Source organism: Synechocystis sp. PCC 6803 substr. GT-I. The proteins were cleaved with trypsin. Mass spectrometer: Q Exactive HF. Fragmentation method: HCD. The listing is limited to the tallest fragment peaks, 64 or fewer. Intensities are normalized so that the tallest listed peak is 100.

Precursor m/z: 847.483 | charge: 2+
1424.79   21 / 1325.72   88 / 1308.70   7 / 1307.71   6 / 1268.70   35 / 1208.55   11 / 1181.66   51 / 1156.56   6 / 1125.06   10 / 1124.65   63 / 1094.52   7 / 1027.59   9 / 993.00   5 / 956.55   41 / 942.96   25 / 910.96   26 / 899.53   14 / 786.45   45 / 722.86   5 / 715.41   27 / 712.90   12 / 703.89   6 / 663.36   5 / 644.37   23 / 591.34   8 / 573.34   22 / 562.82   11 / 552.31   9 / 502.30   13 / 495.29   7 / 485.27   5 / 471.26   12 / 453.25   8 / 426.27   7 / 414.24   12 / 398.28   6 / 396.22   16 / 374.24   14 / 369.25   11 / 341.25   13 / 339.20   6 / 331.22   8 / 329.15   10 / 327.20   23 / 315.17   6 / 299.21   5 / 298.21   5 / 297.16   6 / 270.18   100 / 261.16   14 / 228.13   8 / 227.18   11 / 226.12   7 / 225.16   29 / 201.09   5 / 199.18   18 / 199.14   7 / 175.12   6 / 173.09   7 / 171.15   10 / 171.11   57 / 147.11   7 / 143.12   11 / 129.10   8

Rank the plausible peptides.
VAVVGSGPAGLAAAAQLNK
Confidence: 99%

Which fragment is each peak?
- 129.10: y1-H2O
- 143.12: a2
- 147.11: y1
- 171.11: b2
- 171.15: int. VV-CO
- 199.14: int. VV
- 226.12: int. GPA
- 228.13: int. LN
- 261.16: y2
- 270.18: b3
- 327.20: int. AVVG
- 339.20: int. PAGL
- 341.25: a4
- 369.25: b4
- 374.24: y3
- 398.28: a5
- 426.27: b5
- 485.27: y4-NH3
- 495.29: b6-H2O
- 502.30: y4
- 552.31: b7-H2O
- 562.82: y12²⁺
- 573.34: y5
- 591.34: y13²⁺
- 644.37: y6
- 663.36: y15²⁺
- 703.89: y16-H2O²⁺
- 712.90: y16²⁺
- 715.41: y7
- 786.45: y8
- 899.53: y9
- 956.55: y10
- 1027.59: y11
- 1124.65: y12
- 1181.66: y13
- 1268.70: y14
- 1307.71: y15-H2O
- 1308.70: y15-NH3
- 1325.72: y15
- 1424.79: y16

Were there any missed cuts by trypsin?
No missed cleavages.

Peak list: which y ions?
y1, y2, y3, y4, y5, y6, y7, y8, y9, y10, y11, y12, y13, y14, y15 and y16.